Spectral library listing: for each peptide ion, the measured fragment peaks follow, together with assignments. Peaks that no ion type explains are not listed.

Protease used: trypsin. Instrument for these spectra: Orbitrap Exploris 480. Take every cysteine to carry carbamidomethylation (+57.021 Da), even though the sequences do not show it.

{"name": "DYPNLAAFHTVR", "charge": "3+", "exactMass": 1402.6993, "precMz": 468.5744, "mass_to_charge": [110.071,120.081,136.076,157.134,175.119,185.128,200.139,212.103,228.135,251.103,256.651,274.188,279.097,299.172,325.187,375.235,396.225,494.282,512.294,659.362,730.399,783.425,784.415,801.436,914.520,1028.563,1108.588,1125.616], "h": [10,17,28,3,10,3,13,43,7,100,7,3,5,4,13,17,5,4,26,37,73,2,3,100,50,45,16,42], "ion": ["immonium H","immonium F","immonium Y","int LA-CO","y1","int LA","int NL-CO","int PN","int NL","a2","y4++","y2","b2","int NLA","int PNL","y3","int PNLA","y4-H2O","y4","y5","y6","y7-H2O","y7-NH3","y7","y8","y9","y10-NH3","y10"]}
Estimated probability: 99%

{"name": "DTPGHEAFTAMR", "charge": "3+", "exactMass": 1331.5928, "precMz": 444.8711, "mass_to_charge": [110.071,112.087,120.081,155.082,158.092,167.093,175.119,189.087,195.088,217.082,239.114,249.099,267.108,289.133,292.141,324.129,377.197,393.189,421.182,478.244,490.206,492.220,501.235,625.312,639.288,696.349,807.380,825.392,962.450,1019.473,1098.515,1116.522], "h": [47,4,53,4,8,4,25,59,15,17,4,4,9,5,15,8,22,4,14,43,4,5,6,39,5,83,11,100,77,45,12,48], "ion": ["immonium H","immonium R-NH3","immonium F","int PG","y1-NH3","int GH-CO","y1","a2","int GH","b2","int HE-CO","int HE-H2O","int HE","y2-NH3","int PGH","int GHE","y3","int TPGH","int PGHE","y4","b5-H2O","int PGHEA","y9-H2O++","y5","int PGHEAF","y6","y7-H2O","y7","y8","y9","y10-H2O","y10"]}
Estimated probability: 99%

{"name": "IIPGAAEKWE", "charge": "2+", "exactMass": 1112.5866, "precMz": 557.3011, "mass_to_charge": [199.180,226.119,227.176,297.155,329.145,334.140,426.198,462.234,554.292,591.277,662.321,733.350,790.373,869.416,887.423], "h": [18,6,5,4,3,4,8,3,11,3,6,6,18,4,100], "ion": ["a2","int PGA","b2","int PGAA","int GAAE","y2","int PGAAE","y3","int PGAAEK","y4","y5","y6","y7","y8-H2O","y8"]}
Estimated probability: 99%